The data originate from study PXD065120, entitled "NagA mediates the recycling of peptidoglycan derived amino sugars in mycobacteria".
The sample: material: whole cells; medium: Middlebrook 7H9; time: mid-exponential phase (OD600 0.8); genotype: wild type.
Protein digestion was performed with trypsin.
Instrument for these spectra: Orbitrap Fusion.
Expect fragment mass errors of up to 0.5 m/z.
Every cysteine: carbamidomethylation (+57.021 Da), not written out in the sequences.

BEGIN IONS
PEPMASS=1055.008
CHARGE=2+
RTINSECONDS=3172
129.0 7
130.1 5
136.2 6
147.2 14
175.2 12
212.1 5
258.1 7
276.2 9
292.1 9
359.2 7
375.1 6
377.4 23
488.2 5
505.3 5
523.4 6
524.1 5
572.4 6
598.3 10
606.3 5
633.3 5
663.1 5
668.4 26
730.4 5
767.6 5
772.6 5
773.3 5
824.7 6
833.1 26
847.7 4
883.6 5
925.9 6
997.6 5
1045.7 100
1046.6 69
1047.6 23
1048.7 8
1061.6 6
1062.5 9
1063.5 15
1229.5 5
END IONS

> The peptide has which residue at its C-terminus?
Lysine, written K.

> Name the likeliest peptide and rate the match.
EEADVRNQAESLVYQTEK
Confidence: 99%
Other possibilities: none close

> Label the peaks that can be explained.
147.2 is y(1), 276.2 is y(2), 377.4 is y(3), 505.3 is y(4), 668.4 is y(5), 767.6 is y(6), 833.1 is y(14)(2+), 1229.5 is b(11), 258.1 is y(2)-H2O, 359.2 is y(3)-H2O, 488.2 is y(4)-NH3, 1045.7 is precursor-H2O(2+), 136.2 is Y immonium

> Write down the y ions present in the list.
y1, y2, y3, y4, y5, y6 and y14.

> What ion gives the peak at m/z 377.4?
m/z 377.4 is y(3): the last 3 residues (TEK), charge 1+.

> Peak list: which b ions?
b11.